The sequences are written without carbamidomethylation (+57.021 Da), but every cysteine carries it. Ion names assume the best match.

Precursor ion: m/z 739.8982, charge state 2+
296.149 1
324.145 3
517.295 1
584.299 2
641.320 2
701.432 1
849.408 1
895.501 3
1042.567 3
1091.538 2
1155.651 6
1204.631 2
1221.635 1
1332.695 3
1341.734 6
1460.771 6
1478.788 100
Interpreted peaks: 296.15 [a2] | 324.15 [b2] | 517.30 [y4] | 584.30 [b4] | 641.32 [b5] | 701.43 [y6] | 849.41 [b7] | 895.50 [y8] | 1042.57 [y9] | 1091.54 [b9] | 1155.65 [y10] | 1204.63 [b10] | 1332.70 [b11] | 1341.73 [y11] | 1478.79 [prec]
Call: HWLFGHALEIQK
Reliability: 99%
Alternatives: none
Modified residues: none
Formula: C71H103N19O16
Precursor error: -0.8 ppm
Cleavages seen: 11 of 11
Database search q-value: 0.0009
Order not shown by the fragments: none

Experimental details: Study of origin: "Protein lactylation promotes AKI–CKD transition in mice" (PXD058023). Sampled organism(s): Mus musculus. Conditions of this sample: material: kidney. Digestion was done with trypsin. The measurements were made on timsTOF Pro. Where isotope peaks gave a fragment's charge, it was converted to its singly charged m/z.